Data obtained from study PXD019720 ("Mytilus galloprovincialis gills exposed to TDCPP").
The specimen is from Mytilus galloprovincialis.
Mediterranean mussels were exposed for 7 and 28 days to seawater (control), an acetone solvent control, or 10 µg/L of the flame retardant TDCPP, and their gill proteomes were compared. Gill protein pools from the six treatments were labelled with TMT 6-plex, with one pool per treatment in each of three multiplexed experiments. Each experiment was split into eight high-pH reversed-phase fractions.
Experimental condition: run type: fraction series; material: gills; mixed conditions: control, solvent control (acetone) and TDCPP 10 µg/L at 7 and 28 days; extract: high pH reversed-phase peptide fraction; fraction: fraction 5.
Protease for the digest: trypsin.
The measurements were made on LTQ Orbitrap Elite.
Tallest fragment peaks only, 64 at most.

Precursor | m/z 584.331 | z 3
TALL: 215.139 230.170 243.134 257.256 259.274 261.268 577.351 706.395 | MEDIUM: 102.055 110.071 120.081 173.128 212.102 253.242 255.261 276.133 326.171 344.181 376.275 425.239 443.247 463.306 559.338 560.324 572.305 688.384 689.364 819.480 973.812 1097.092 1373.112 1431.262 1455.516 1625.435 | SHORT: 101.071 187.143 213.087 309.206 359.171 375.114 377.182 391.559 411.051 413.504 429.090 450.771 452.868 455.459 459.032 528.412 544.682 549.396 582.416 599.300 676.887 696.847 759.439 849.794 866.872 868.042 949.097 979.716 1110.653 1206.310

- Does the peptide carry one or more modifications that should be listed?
  Yes. Modification list: a TMT 6/10/11-plex tag on K13.

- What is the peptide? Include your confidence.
  IETVFQTLLENSK[+229.1629]
ID confidence: 99%

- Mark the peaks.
  101.07 = imm(Q), 102.06 = imm(E), 120.08 = imm(F), 215.14 = a2, 230.17 = intact tag, 243.13 = b2, 276.13 = int FQ, 326.17 = b3-H2O, 344.18 = b3, 359.17 = int FQT-H2O, 376.28 = y1, 377.18 = int FQT, 425.24 = b4-H2O, 443.25 = b4, 463.31 = y2, 559.34 = y3-H2O, 560.32 = y3-NH3, 572.31 = b5-H2O, 577.35 = y3, 688.38 = y4-H2O, 689.36 = y4-NH3, 706.40 = y4, 819.48 = y5

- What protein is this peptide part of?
  Heat shock 70kDa protein 4 (MGAL_10B001456, A0A8B6HQH7), residues 318 to 330 (not unique: other genes encoding it, 1).

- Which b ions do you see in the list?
  b2, b3 and b4.

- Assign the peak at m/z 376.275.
  The identity of the m/z 376.275 peak is y1: the last residue (K), charge 1+.